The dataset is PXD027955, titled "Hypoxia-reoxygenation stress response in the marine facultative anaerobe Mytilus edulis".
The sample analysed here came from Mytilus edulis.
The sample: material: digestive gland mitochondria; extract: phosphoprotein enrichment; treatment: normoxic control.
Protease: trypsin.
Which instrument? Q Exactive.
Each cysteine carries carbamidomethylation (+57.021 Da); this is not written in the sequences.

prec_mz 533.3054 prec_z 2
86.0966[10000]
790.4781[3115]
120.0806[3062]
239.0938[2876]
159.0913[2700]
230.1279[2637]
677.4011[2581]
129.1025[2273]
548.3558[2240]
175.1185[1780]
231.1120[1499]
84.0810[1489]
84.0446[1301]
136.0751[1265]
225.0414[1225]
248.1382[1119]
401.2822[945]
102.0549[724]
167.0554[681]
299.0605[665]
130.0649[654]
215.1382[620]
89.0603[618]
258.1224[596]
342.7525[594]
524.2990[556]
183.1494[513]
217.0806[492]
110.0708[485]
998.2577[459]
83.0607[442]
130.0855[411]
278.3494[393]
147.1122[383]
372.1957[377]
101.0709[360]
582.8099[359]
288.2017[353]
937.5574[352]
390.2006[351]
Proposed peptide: QFIEIFLR
Assignment confidence: 0.99
Other candidates: none in contention
PTMs: none
Chemical formula: C52H80N12O12
Share of listed intensity explained: 54%
Bond coverage: 6 of 7
Source protein: FANCD2 (MEDL_35309, A0A8S3SL91)
Residues: 309-316
Organism: Mytilus edulis
Observed mass: 1064.596 Da
Order not fixed by the main ion series: I5-F6
Fragment annotation:
86.0966[10000] (imm(L/I))
790.4781[3115] (y_6)
120.0806[3062] (imm(F))
239.0938[2876] (?)
159.0913[2700] (?)
230.1279[2637] (?)
677.4011[2581] (y_5)
129.1025[2273] (?)
548.3558[2240] (y_4)
175.1185[1780] (y_1)
231.1120[1499] (?)
84.0810[1489] (?)
84.0446[1301] (imm(E-H2O))
136.0751[1265] (?)
225.0414[1225] (?)
248.1382[1119] (a_2)
401.2822[945] (?)
102.0549[724] (imm(E))
167.0554[681] (?)
299.0605[665] (?)
130.0649[654] (?)
215.1382[620] (?)
89.0603[618] (?)
258.1224[596] (b_2-H2O)
342.7525[594] (?)
524.2990[556] (precursor-H2O^2)
183.1494[513] (?)
217.0806[492] (?)
110.0708[485] (?)
998.2577[459] (?)
83.0607[442] (?)
130.0855[411] (?)
278.3494[393] (?)
147.1122[383] (?)
372.1957[377] (b_3-NH3)
101.0709[360] (a_1)
582.8099[359] (?)
288.2017[353] (y_2)
937.5574[352] (y_7)
390.2006[351] (int. FIE)